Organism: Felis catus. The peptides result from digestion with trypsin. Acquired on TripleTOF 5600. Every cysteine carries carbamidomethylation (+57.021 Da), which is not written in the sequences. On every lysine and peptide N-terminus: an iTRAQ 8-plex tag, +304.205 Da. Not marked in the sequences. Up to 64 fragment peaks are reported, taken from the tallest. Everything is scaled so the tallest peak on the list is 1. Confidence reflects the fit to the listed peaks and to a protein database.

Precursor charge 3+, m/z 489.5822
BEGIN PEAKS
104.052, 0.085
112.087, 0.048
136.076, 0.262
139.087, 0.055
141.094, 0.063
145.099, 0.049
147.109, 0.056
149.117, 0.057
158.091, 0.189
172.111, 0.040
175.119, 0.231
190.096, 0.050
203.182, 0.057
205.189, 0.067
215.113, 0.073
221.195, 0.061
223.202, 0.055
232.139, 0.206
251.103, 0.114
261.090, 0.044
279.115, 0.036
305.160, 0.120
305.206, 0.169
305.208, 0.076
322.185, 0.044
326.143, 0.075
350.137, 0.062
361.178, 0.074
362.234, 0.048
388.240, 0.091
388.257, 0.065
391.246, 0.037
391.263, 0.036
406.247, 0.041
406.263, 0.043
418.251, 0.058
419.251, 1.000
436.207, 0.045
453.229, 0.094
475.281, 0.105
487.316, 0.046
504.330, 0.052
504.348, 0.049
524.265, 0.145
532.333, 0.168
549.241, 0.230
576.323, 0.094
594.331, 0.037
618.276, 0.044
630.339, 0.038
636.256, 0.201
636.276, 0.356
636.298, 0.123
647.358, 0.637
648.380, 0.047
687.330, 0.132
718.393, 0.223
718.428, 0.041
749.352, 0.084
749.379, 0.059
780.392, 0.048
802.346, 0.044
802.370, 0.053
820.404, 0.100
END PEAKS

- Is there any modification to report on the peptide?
  No reportable modification.

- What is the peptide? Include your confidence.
  NIDALSGMEGR
ID confidence: 99%
Competing matches: none

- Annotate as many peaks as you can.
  {"imm M": 104.05, "imm R-NH3": 112.09, "y1-NH3": 158.09, "y1": 175.12, "y2-NH3": 215.11, "y2": 232.14, "tag ion": 305.21, "y3": 361.18, "a1": 391.26, "b1": 419.25, "a2": 504.35, "b2": 532.33, "y5": 549.24, "b3-NH3": 630.34, "y6": 636.28, "b3": 647.36, "b4": 718.39, "y7": 749.35, "y8-H2O": 802.37, "y8": 820.40}

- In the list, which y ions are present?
  y1, y2, y3, y5, y6, y7 and y8.

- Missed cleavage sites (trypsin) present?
  Zero missed sites.